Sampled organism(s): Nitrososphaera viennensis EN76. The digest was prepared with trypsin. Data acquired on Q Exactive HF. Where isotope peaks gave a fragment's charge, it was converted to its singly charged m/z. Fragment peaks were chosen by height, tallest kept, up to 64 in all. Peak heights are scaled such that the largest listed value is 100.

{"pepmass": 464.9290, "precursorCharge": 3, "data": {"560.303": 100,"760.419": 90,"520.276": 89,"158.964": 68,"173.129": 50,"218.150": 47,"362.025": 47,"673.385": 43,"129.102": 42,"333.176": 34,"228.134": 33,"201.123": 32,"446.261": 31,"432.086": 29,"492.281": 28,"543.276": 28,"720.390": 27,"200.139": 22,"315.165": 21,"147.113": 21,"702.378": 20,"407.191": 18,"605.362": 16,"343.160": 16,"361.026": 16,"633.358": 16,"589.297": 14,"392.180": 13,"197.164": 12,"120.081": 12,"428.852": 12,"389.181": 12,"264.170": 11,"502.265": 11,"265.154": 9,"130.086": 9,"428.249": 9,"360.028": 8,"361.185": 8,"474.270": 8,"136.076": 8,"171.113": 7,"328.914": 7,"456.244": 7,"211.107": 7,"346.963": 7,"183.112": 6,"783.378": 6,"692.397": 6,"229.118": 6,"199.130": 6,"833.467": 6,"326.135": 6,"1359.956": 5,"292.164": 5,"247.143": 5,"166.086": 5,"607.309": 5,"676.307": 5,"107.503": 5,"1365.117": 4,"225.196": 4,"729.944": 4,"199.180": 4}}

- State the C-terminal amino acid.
  Lysine (K).

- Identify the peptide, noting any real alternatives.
  #1 KYDLISLNLDAK	99%

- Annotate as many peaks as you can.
  y1 147.113 | y2 218.150 | y3 333.176 | y4 446.261 | y5 560.303 | y6 673.385 | y7 760.419 | b2 292.164 | b3 407.191 | b4 520.276 | b5 633.358 | b6 720.390 | b7 833.467 | y1-H2O 129.102 | y1-NH3 130.086 | y2-H2O 200.139 | y2-NH3 201.123 | y3-H2O 315.165 | y4-H2O 428.249 | y5-NH3 543.276 | b3-H2O 389.181 | b4-H2O 502.265 | b6-H2O 702.378 | a2 264.170 | a4 492.281 | a5 605.362 | a6 692.397 | internal LN 228.134 | internal DL 229.118 | internal NLD 343.160 | internal YDL 392.180 | internal LNLD 456.244 | immonium Y 136.076